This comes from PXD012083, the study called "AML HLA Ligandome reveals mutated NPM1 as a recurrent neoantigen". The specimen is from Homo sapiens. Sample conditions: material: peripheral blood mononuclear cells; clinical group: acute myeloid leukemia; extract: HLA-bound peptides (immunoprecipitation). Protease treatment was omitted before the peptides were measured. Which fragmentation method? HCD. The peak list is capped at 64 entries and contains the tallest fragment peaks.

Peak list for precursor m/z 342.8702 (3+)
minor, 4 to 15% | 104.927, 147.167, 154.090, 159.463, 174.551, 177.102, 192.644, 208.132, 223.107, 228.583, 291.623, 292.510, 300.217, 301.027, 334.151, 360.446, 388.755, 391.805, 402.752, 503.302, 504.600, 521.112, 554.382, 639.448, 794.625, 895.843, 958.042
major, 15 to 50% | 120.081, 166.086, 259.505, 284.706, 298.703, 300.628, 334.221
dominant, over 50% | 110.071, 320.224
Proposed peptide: RRVIAAHGF
Estimated probability: 0.98
Could also be: nothing close
Formula: C46H75N17O10; Bond coverage: 4 of 8; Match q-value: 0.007; Order taken from the database: R1-A5
Fragment annotation: [(166.086, "y1+ +F"), (223.107, "y2+ +G"), (298.703, "b5++"), (334.221, "b6++ +A"), (402.752, "b7++ +H"), (110.071, "H immonium"), (120.081, "F immonium")]